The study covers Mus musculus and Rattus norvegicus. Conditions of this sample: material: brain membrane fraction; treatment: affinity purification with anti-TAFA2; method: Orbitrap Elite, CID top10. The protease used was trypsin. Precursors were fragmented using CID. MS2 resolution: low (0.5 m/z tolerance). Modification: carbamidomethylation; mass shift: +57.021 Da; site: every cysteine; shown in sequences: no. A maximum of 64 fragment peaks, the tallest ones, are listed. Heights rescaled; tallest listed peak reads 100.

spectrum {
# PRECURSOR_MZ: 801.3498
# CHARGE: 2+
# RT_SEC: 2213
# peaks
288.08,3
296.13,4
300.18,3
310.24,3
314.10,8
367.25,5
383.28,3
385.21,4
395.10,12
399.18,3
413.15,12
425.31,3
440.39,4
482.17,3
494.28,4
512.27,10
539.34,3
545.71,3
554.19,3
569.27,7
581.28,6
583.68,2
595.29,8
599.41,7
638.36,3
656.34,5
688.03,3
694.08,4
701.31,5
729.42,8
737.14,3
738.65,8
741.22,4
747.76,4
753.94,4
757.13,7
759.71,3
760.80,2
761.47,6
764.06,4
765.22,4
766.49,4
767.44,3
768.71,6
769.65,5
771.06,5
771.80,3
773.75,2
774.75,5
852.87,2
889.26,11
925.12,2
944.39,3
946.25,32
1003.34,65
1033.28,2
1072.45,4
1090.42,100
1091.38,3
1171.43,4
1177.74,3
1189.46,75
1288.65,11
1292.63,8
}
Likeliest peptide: EALVVSGGCCGSDYK
Probability correct: 99%
PTMs: only the fixed ones
Monoisotopic mass: 1600.6861 Da
Precursor error: -0.7 ppm
Backbone bonds with an ion: 11 of 14
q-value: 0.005
Order not shown by the fragments: E1-A2, G11-S12, Y14-K15
Peaks accounted for: 296.13 = b3-H2O+, 310.24 = y2+, 314.10 = b3+, 385.21 = a4+, 395.10 = b4-H2O+, 413.15 = b4+, 425.31 = y3+, 512.27 = y4+ or b5+, 569.27 = y5+, 581.28 = b6-H2O+, 595.29 = y11++, 599.41 = b6+, 638.36 = b7-H2O+, 656.34 = b7+, 701.31 = y13++, 729.42 = y6+, 889.26 = y7+, 946.25 = y8+, 1003.34 = y9+, 1090.42 = y10+, 1091.38 = y10+ iso1, 1171.43 = y11-H2O+, 1189.46 = y11+, 1288.65 = y12+, 1292.63 = b13+